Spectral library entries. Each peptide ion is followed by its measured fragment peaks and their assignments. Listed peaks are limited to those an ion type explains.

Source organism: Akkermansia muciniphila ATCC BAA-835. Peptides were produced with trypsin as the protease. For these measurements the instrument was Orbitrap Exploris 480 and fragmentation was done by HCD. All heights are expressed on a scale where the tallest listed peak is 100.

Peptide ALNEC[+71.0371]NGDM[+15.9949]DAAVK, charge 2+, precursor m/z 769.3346
[129.102, 32] y1-H2O
[130.086, 16] y1-NH3
[147.112, 49] y1
[157.133, 80] a2
[185.128, 49] b2
[216.098, 20] NE-CO internal
[226.082, 16] NE-H2O internal
[228.135, 15] LN internal
[244.093, 45] NE internal
[246.181, 30] y2
[299.172, 48] b3
[317.219, 30] y3
[388.253, 29] y4
[418.139, 16] NEC[+71.0371] internal
[428.214, 29] b4
[503.281, 14] y5
[555.729, 15] y10++
[650.325, 21] y6
[677.274, 17] y12++
[758.363, 16] y8-CH4SO
[822.367, 93] y8
[872.416, 27] y9-CH4SO
[919.391, 16] y9-NH3
[936.408, 95] y9
[1046.457, 47] y10-CH4SO
[1093.434, 16] y10-NH3
[1110.460, 100] y10
[1175.496, 18] y11-CH4SO
[1239.506, 47] y11
[1353.536, 23] y12
Probability: 90%